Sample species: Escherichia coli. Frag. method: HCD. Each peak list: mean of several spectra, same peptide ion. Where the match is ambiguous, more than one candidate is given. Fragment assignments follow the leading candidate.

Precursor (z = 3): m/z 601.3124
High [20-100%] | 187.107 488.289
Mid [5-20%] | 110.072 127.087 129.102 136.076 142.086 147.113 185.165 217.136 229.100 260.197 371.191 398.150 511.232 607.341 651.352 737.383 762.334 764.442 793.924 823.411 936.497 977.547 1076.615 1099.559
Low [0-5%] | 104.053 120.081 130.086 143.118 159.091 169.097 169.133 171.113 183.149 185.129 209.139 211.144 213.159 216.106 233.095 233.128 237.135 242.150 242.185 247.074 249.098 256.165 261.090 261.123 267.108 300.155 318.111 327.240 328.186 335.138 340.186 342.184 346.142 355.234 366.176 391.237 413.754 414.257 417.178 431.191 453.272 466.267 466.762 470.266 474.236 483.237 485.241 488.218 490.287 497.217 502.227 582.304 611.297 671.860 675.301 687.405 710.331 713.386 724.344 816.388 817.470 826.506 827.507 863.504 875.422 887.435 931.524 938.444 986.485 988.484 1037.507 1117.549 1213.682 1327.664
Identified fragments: 104.05: immonium M | 110.07: immonium H | 129.10: y1-18 | 130.09: y1-17 | 136.08: immonium Y | 147.11: y1 | 187.11: a2 | 242.19: y2-18 | 260.20: y2 | 328.19: b3 | 342.18: int(PML) | 366.18: int(EHV) | 391.24: y3 | 398.15: int(MEH) | 488.29: y4 | 497.22: int(MEHV) | 511.23: b9-17^2 | 651.35: y5 | 764.44: y6 | 863.50: y7
Peptide call: DVLMEHVN(+0.98)VLYPMLK
Confidence: secure
PTMs: deamidation on N8 | Elemental formula: C82H132N18O23S2 | Bonds covered: 8 of 14 | Source protein: Glycerol-3-phosphate acyltransferase (plsB, P0A7A7) | Protein's organism: Escherichia coli | Order taken from the database: D1-L3, M4-N8